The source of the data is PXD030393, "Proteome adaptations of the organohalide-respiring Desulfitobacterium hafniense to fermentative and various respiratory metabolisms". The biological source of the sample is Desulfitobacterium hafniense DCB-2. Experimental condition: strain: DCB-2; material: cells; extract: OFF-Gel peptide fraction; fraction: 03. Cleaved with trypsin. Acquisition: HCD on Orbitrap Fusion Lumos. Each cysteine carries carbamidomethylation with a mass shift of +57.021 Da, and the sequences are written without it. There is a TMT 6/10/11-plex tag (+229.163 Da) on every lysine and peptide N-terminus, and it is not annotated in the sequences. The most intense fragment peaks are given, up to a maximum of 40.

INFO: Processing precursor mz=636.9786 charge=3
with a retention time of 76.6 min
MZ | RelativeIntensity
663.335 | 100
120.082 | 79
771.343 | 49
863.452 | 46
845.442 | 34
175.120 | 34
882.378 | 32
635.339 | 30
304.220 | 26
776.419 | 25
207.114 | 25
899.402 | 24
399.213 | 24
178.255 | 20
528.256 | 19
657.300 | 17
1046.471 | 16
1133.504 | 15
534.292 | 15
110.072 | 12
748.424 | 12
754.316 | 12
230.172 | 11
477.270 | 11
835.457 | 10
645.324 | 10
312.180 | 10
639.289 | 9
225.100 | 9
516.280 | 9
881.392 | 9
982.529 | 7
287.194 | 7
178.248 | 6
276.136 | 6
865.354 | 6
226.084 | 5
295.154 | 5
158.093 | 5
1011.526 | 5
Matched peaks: 110.072: immonium H, 120.082: immonium F, 158.093: y1-NH3, 175.120: y1, 225.100: internal SH, 230.172: intact tag, 276.136: internal FQ, 287.194: b1, 295.154: y2-NH3, 312.180: y2, 399.213: y3, 477.270: b2, 516.280: b3-H2O, 528.256: y4, 534.292: b3, 635.339: a4, 639.289: y5-H2O, 645.324: b4-H2O, 657.300: y5, 663.335: b4, 748.424: a5, 754.316: y6-NH3, 771.343: y6, 776.419: b5, 835.457: a6, 845.442: b6-H2O, 863.452: b6, 881.392: y7-H2O, 882.378: y7-NH3, 899.402: y7, 1046.471: y8, 1133.504: y9
Leading candidate: GW[Trp->Kynurenin]GELSFQNEESHR
Confidence in the match: strong, 90%
Molecular formula: C79[13C]4H122N23[15N]O28
Calculated monoisotopic mass: 1907.8965 Da
Protein: Aminotransferase (Dhaf_1309, B8G247)
Location: 123-136
Protein's organism: Desulfitobacterium hafniense
Observed mass: 1907.914 Da